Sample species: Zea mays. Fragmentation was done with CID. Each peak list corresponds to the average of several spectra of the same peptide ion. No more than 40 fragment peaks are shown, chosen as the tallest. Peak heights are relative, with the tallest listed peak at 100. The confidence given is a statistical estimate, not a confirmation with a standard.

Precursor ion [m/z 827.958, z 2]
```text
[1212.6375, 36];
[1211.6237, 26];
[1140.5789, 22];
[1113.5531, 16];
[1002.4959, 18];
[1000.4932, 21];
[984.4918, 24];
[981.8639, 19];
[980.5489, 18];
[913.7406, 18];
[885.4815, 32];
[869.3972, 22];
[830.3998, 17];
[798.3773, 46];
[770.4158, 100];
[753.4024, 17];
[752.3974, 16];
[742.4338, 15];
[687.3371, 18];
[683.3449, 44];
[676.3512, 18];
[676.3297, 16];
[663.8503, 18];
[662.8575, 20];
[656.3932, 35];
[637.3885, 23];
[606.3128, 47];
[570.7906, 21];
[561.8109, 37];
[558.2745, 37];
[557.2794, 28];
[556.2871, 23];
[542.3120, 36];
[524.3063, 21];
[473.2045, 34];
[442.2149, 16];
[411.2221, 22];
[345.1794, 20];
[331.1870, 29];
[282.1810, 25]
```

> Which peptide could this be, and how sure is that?
VIVTEIDPIC(+57.02)ALQAL
P(correct): 0.99

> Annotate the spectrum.
331.1870 = y3; 885.4815 = y8; 1000.4932 = y9; 1113.5531 = y10; 542.3120 = b5; 770.4158 = b7; 980.5489 = b9; 1140.5789 = b10; 1211.6237 = b11; 524.3063 = b5-H2O; 637.3885 = b6-H2O; 752.3974 = b7-H2O; 473.2045 = int(C(+57.02)ALQ); 683.3449 = int(PIC(+57.02)ALQ); 1212.6375 = b11 isotope

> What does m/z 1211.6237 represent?
The ion b11 gives the peak at m/z 1211.6237; it corresponds to the first 11 residues (VIVTEIDPICA), charge 1+.

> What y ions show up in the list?
y3, y8, y9 and y10.

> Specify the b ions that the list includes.
b5, b7, b9, b10 and b11.

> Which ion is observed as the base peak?
The ion observed at m/z 770.4158 is b7. It represents the first 7 residues (VIVTEID), charge 1+.